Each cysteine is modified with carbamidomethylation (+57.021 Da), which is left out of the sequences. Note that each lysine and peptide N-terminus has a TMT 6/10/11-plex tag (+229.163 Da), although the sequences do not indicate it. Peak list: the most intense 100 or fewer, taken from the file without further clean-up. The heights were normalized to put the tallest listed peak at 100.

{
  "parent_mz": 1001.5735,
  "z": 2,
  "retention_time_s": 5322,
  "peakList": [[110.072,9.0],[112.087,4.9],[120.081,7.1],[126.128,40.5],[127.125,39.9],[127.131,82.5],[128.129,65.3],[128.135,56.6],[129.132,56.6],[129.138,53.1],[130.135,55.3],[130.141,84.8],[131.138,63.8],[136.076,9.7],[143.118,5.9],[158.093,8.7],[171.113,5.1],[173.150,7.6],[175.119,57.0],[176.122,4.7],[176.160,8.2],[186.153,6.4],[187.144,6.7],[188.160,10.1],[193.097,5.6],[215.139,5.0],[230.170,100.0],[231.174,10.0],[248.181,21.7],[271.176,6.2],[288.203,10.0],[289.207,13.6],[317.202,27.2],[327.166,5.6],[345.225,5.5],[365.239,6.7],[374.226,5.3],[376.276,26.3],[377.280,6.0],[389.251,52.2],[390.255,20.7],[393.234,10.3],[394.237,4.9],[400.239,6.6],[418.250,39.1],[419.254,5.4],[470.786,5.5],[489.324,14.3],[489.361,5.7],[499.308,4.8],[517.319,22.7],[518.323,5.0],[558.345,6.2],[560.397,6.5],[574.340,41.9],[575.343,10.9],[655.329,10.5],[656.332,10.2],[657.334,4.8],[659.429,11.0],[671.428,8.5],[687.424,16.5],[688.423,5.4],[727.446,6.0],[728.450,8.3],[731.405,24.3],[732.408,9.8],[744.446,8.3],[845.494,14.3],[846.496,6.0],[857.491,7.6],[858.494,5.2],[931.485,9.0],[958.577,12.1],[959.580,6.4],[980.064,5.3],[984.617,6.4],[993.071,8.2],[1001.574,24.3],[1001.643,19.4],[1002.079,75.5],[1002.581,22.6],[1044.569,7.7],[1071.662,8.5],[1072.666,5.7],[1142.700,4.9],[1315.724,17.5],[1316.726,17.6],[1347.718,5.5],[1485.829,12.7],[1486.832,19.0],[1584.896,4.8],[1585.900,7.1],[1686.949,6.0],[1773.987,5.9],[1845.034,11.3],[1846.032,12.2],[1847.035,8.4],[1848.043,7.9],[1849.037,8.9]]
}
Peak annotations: {"230.170": "intact tag", "130.141": "reporter", "127.131": "reporter", "128.129": "reporter", "131.138": "reporter", "175.119": "y1", "129.132": "reporter", "128.135": "reporter", "130.135": "reporter", "129.138": "reporter", "389.251": "y3", "574.340": "b4", "126.128": "reporter", "127.125": "reporter", "418.250": "b2", "317.202": "b1", "731.405": "y7", "1001.574": "precursor 2+", "517.319": "b3", "390.255": "y3 13C", "1486.832": "y15 13C", "1316.726": "y13 13C", "1315.724": "y13", "687.424": "b5", "489.324": "a3", "845.494": "b7", "289.207": "a1", "1485.829": "y15", "958.577": "b8", "659.429": "a5", "575.343": "b4 13C", "288.203": "y2", "231.174": "intact tag 13C", "732.408": "y7 13C", "931.485": "y9", "158.093": "y1-NH3", "1071.662": "b9", "744.446": "b6", "1044.569": "y10", "1585.900": "y16 13C", "187.144": "int TL-CO", "400.239": "b2-H2O", "959.580": "b8 13C", "271.176": "y2-NH3", "846.496": "b7 13C", "143.118": "int GI-CO", "1072.666": "b9 13C", "688.423": "b5 13C", "419.254": "b2 13C", "171.113": "int GI", "215.139": "int TL", "518.323": "b3 13C", "112.087": "immonium R-NH3", "1142.700": "b10", "499.308": "b3-H2O", "1584.896": "y16", "176.122": "y1 13C"}
Top hit: STVGIGTLLAEGIGDTIR [99%]
Mods: only the fixed ones
Formula: C84[13C]4H153N22[15N]O29
Calculated mass: 2001.1309 Da
Species: Synechococcus elongatus
Order not shown by the fragments: G12-D15

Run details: The sample analysed here came from Synechococcus elongatus PCC 7942 = FACHB-805. Protein pellets digested with trypsin in ammonium bicarbonate/trifluoroethanol after TCEP/iodoacetamide; C18 StageTip cleanup; TMT labelling, pooled, SepPak cleanup; nanoLC C18 125 min gradient; Q Exactive HF-X, top-10 HCD. Conditions of this sample: strain: PCC 7942. Peptides were produced with trypsin as the protease.